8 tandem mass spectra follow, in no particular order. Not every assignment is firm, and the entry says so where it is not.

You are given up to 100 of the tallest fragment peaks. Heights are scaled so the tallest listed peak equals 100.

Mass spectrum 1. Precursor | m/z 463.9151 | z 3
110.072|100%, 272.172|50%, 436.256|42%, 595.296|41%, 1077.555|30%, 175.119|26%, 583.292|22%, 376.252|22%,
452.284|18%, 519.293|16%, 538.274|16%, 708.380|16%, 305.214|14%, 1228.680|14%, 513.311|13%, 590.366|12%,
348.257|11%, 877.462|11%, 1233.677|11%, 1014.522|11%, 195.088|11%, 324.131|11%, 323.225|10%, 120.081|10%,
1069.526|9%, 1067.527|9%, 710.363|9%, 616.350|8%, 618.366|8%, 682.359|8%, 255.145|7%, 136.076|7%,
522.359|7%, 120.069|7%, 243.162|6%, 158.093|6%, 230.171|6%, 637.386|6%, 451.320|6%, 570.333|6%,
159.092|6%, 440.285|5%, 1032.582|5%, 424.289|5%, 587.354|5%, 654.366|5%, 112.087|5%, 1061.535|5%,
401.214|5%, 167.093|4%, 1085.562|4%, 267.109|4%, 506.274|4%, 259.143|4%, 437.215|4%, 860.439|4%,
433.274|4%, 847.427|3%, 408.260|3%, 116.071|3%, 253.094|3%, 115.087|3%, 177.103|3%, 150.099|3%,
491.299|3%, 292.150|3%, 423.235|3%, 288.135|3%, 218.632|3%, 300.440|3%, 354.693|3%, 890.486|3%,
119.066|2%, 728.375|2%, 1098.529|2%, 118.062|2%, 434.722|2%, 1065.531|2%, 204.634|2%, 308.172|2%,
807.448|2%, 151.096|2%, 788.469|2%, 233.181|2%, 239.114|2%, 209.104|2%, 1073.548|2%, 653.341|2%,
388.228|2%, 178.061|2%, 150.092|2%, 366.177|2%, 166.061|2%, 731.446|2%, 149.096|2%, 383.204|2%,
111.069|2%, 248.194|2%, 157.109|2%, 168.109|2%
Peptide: (+304.21)-MM(+15.99)VLGHEPR
Probability: 0.99
Interpreted peaks: [(110.07, "imm(H)"), (112.09, "imm(R-NH3)"), (157.11, "y1-H2O"), (158.09, "y1-NH3"), (167.09, "int GH-CO"), (175.12, "y1"), (195.09, "int GH"), (239.11, "int HE-CO"), (255.15, "y2-NH3"), (267.11, "int HE"), (272.17, "y2"), (305.21, "whole tag"), (308.17, "int LGH"), (324.13, "int GHE"), (354.69, "y6++"), (383.20, "y3-H2O"), (401.21, "y3"), (408.26, "a1"), (436.26, "b1"), (437.22, "int LGHE"), (519.29, "b2-CH4SO"), (538.27, "y4"), (583.29, "b2"), (595.30, "y5"), (618.37, "b3-CH4SO"), (654.37, "a3"), (682.36, "b3"), (708.38, "y6"), (731.45, "b4-CH4SO"), (788.47, "b5-CH4SO"), (807.45, "y7"), (890.49, "y8-CH4SO")]

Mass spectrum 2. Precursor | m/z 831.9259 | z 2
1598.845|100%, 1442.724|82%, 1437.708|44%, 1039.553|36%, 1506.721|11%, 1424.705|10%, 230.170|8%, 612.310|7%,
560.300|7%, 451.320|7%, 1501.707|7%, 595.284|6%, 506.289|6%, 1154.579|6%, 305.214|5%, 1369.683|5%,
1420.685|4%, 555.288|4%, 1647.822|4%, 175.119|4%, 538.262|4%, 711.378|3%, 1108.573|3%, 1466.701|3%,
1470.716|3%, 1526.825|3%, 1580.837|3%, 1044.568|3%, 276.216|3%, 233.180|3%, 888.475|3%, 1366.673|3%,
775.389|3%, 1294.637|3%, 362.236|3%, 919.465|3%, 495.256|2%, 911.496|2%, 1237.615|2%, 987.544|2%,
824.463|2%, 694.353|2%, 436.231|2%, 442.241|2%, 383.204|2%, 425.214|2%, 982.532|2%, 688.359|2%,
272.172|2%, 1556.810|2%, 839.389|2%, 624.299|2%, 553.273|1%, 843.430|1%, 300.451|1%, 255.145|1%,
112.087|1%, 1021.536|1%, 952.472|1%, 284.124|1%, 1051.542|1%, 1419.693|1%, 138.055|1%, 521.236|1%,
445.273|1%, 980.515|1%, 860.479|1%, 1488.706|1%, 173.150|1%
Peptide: (+304.21)-GM(+15.99)DGASIVGP(+15.99)P(+15.99)GPR
Probability: 0.75
Interpreted peaks: [(112.09, "imm(R-NH3)"), (175.12, "y1"), (255.15, "y2-NH3"), (272.17, "y2"), (284.12, "int GP(+15.99)P(+15.99)"), (305.21, "whole tag"), (362.24, "b1"), (425.21, "y4-NH3"), (442.24, "y4"), (445.27, "b2-CH4SO"), (538.26, "y5-NH3"), (555.29, "y5"), (560.30, "b3-CH4SO"), (595.28, "y6-NH3"), (612.31, "y6"), (624.30, "b3"), (688.36, "b5-CH4SO"), (694.35, "y7-NH3"), (711.38, "y7"), (775.39, "b6-CH4SO"), (824.46, "y8"), (839.39, "b6"), (888.48, "b7-CH4SO"), (911.50, "y9"), (952.47, "b7"), (982.53, "y10"), (987.54, "b8-CH4SO"), (1021.54, "y11-H2O"), (1039.55, "y11"), (1044.57, "b9-CH4SO"), (1051.54, "b8"), (1108.57, "b9"), (1154.58, "y12"), (1237.62, "y13-CH4SO"), (1470.72, "b13-H2O")]

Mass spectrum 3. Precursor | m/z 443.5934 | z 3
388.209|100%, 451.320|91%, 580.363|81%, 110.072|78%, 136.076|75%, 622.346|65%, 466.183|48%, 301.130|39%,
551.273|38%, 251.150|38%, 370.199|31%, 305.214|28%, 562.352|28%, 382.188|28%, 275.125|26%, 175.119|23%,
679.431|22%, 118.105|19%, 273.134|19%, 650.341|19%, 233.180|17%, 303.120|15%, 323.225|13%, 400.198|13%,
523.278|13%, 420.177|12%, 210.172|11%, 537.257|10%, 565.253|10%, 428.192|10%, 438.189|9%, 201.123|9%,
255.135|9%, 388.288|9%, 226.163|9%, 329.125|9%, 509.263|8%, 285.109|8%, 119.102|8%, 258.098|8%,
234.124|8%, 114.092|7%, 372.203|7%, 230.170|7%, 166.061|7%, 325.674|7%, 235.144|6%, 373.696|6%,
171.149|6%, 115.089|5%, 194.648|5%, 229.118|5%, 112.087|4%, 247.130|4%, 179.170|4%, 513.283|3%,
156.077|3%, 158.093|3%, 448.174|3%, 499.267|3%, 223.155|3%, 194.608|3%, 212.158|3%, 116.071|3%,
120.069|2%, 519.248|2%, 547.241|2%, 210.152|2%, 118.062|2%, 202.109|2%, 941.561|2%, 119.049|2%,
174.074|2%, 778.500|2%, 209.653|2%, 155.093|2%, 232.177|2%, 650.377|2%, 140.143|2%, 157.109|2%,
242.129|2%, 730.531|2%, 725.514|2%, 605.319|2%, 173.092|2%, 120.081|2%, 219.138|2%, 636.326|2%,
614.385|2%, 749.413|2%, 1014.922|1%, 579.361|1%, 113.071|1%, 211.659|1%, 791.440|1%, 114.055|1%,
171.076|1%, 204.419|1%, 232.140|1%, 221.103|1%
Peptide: IHHYVVEK(+304.21)
Probability: 0.99
Interpreted peaks: [(110.07, "imm(H)"), (136.08, "imm(Y)"), (194.61, "b3++"), (201.12, "int VE-CO"), (223.16, "a2"), (226.16, "y1++"), (229.12, "int VE"), (247.13, "int HH-CO"), (251.15, "b2"), (273.13, "int HY-CO"), (275.13, "int HH"), (301.13, "int HY"), (305.21, "whole tag"), (325.67, "b5++"), (370.20, "b3-H2O"), (388.21, "b3"), (400.20, "int HYV"), (438.19, "int HHY"), (451.32, "y1"), (499.27, "int HYVV"), (523.28, "a4"), (537.26, "int HHYV"), (551.27, "b4"), (562.35, "y2-H2O"), (580.36, "y2"), (622.35, "a5"), (650.34, "b5"), (679.43, "y3"), (749.41, "b6"), (778.50, "y4"), (941.56, "y5")]

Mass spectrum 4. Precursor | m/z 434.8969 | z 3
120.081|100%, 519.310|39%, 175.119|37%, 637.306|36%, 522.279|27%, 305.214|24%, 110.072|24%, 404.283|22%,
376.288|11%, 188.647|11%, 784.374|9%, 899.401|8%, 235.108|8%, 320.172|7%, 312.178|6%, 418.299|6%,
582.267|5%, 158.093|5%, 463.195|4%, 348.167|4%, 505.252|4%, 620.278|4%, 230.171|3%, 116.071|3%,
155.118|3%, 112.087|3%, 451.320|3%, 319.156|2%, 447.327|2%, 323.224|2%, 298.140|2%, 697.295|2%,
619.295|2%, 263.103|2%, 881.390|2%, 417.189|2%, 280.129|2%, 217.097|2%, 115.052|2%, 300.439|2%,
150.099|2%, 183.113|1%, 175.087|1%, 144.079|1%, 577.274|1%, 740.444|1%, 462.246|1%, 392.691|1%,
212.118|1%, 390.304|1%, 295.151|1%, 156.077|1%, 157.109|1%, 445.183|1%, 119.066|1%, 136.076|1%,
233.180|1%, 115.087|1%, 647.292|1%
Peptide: (+304.21)-VDFDD(-18.01)IHR
Probability: 0.90
Interpreted peaks: [(110.07, "imm(H)"), (112.09, "imm(R-NH3)"), (120.08, "imm(F)"), (157.11, "y1-H2O"), (158.09, "y1-NH3"), (175.12, "y1"), (235.11, "int DF-CO"), (263.10, "int DF"), (295.15, "y2-NH3"), (305.21, "whole tag"), (312.18, "y2"), (319.16, "y5++"), (348.17, "int D(-18.01)IH"), (376.29, "a1"), (392.69, "y6++"), (404.28, "b1"), (463.20, "int DD(-18.01)IH"), (505.25, "y4-NH3"), (519.31, "b2"), (522.28, "y4"), (619.30, "y5-H2O"), (620.28, "y5-NH3"), (637.31, "y5"), (784.37, "y6"), (881.39, "y7-H2O"), (899.40, "y7")]

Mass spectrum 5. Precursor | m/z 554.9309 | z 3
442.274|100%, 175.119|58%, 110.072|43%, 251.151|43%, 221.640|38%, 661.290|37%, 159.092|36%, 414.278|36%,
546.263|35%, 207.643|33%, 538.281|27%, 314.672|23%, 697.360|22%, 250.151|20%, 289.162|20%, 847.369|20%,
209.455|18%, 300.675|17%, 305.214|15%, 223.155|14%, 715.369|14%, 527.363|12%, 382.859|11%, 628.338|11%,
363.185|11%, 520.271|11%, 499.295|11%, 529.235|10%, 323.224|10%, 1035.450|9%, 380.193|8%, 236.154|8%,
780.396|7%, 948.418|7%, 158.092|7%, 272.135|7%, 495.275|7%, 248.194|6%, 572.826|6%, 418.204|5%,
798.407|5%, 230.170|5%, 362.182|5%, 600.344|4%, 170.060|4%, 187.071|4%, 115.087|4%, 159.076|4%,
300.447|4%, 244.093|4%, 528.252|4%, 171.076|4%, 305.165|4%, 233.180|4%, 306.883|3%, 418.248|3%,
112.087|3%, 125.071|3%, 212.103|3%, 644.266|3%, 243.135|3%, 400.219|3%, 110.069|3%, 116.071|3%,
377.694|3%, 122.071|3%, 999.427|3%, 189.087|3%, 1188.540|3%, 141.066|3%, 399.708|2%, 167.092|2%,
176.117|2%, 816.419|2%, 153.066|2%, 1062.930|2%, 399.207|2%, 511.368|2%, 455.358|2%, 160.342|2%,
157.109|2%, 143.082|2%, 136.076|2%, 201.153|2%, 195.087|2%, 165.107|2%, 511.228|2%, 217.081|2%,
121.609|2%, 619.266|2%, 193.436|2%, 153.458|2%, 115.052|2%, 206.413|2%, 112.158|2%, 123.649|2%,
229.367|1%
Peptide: (+304.21)-HGESTWN(+0.98)QENR
Probability: 0.99
Interpreted peaks: [(110.07, "imm(H)"), (112.09, "imm(R-NH3)"), (157.11, "y1-H2O"), (158.09, "y1-NH3"), (159.08, "int GE-CO"), (159.09, "imm(W)"), (171.08, "int ST-H2O"), (175.12, "y1"), (187.07, "int GE"), (189.09, "int ST"), (217.08, "int ES"), (221.64, "b1++"), (244.09, "int N(+0.98)Q"), (250.15, "b2++"), (272.14, "y2-NH3"), (289.16, "y2"), (305.21, "whole tag"), (314.67, "b3++"), (399.71, "b5-H2O++"), (414.28, "a1"), (418.20, "y3"), (442.27, "b1"), (499.30, "b2"), (528.25, "y4-H2O"), (529.24, "y4-NH3"), (546.26, "y4"), (600.34, "a3"), (628.34, "b3"), (644.27, "y5-NH3"), (661.29, "y5"), (697.36, "b4-H2O"), (715.37, "b4"), (798.41, "b5-H2O"), (816.42, "b5"), (847.37, "y6"), (948.42, "y7"), (1035.45, "y8")]

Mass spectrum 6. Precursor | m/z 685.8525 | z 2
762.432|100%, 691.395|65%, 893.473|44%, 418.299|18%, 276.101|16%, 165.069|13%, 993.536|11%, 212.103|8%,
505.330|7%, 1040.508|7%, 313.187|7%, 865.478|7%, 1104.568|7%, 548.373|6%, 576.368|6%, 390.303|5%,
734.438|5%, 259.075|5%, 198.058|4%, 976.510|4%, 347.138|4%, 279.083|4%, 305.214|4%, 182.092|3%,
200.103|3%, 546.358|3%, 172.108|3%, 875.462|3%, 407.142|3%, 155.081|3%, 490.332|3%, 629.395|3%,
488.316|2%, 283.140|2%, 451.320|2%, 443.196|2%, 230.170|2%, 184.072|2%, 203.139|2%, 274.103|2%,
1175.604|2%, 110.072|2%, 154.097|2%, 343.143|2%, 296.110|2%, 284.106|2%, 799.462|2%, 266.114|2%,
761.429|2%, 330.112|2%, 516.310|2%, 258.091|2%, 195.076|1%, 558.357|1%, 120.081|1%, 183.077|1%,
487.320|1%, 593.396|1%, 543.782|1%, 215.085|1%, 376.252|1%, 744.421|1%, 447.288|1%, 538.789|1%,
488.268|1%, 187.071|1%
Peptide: (+304.21)-ISADAMM(+15.99)QAL
Probability: 0.99
Interpreted peaks: [(172.11, "int QA-CO"), (187.07, "int AD"), (200.10, "int QA"), (203.14, "y2"), (274.10, "int SAD"), (276.10, "int M(+15.99)Q"), (279.08, "int MM(+15.99)"), (305.21, "whole tag"), (313.19, "y3-H2O"), (347.14, "int M(+15.99)QA"), (390.30, "a1"), (407.14, "int MM(+15.99)Q"), (418.30, "b1"), (487.32, "b2-H2O"), (505.33, "b2"), (548.37, "a3"), (558.36, "b3-H2O"), (576.37, "b3"), (691.40, "b4"), (734.44, "a5"), (744.42, "b5-H2O"), (762.43, "b5"), (865.48, "a6"), (875.46, "b6-H2O"), (893.47, "b6"), (976.51, "b7-CH4SO"), (1040.51, "b7"), (1104.57, "b8-CH4SO"), (1175.60, "b9-CH4SO")]

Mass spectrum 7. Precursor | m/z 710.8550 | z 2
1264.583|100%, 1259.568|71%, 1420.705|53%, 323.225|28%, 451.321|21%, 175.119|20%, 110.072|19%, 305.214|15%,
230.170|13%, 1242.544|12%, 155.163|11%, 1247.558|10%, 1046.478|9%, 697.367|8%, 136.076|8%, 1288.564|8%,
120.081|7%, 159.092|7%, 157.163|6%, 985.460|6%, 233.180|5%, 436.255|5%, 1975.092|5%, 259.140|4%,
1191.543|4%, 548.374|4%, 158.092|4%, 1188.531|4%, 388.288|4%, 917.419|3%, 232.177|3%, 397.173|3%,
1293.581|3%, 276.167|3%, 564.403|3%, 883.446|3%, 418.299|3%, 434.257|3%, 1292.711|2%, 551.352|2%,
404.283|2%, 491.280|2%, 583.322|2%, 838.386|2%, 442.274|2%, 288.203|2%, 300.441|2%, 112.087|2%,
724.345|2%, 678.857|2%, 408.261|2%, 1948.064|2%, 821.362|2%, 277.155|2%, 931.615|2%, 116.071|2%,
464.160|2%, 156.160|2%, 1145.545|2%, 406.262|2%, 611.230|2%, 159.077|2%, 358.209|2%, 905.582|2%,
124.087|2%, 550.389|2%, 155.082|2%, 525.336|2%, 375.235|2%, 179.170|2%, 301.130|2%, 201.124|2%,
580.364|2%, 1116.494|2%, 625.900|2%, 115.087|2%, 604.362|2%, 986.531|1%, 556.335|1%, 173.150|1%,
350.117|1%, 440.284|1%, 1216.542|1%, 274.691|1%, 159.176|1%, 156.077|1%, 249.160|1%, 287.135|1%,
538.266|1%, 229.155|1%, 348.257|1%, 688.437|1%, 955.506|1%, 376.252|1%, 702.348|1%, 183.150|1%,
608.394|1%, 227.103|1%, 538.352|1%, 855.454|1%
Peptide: (+304.21)-MFNWM(+31.99)VTR
Probability: 0.90
Interpreted peaks: [(112.09, "imm(R-NH3)"), (120.08, "imm(F)"), (158.09, "y1-NH3"), (159.09, "imm(W)"), (175.12, "y1"), (259.14, "y2-NH3"), (276.17, "y2"), (305.21, "whole tag"), (358.21, "y3-NH3"), (375.24, "y3"), (408.26, "a1"), (436.26, "b1"), (538.27, "y4"), (583.32, "b2"), (697.37, "b3"), (702.35, "parent-NH3++"), (724.35, "y5"), (821.36, "y6-NH3"), (838.39, "y6"), (855.45, "a4"), (883.45, "b4"), (985.46, "y7"), (1046.48, "b5"), (1145.55, "b6"), (1420.71, "parent")]

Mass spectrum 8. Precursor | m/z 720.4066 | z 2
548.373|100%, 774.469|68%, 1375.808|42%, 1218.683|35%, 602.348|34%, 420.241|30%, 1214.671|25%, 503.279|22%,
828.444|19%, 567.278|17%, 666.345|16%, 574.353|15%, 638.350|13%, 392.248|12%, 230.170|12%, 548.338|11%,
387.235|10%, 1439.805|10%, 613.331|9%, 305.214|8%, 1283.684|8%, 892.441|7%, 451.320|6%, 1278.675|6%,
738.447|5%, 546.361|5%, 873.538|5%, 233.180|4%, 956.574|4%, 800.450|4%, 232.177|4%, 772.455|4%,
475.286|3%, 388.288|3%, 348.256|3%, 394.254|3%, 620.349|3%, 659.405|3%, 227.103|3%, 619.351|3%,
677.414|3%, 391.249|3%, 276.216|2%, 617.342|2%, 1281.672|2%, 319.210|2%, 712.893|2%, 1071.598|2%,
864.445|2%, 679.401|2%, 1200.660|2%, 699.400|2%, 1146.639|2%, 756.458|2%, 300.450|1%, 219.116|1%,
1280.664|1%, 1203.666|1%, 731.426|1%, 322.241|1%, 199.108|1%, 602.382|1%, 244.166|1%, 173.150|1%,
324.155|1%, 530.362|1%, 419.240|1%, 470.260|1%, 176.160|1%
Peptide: (+304.21)-DM(+15.99)VPEPK(+304.21)
Probability: 0.99
Interpreted peaks: [(199.11, "int PE-CO"), (227.10, "int PE"), (305.21, "whole tag"), (324.16, "int PEP"), (392.25, "a1"), (420.24, "b1"), (451.32, "y1"), (503.28, "b2-CH4SO"), (530.36, "y2-H2O"), (548.37, "y2"), (567.28, "b2"), (602.35, "b3-CH4SO"), (638.35, "a3"), (659.41, "y3-H2O"), (666.35, "b3"), (677.41, "y3"), (699.40, "b4-CH4SO"), (756.46, "y4-H2O"), (774.47, "y4"), (828.44, "b5-CH4SO"), (864.45, "a5"), (873.54, "y5"), (892.44, "b5"), (956.57, "y6-CH4SO"), (1439.81, "parent")]

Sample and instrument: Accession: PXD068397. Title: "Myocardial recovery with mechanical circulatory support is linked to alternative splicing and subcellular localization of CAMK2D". Sample species: Homo sapiens. Protein digestion was performed with trypsin. Instrument | Q Exactive HF-X. Peaks come from MaxQuant's processed lists, in which most multiply charged fragments are given as 1+.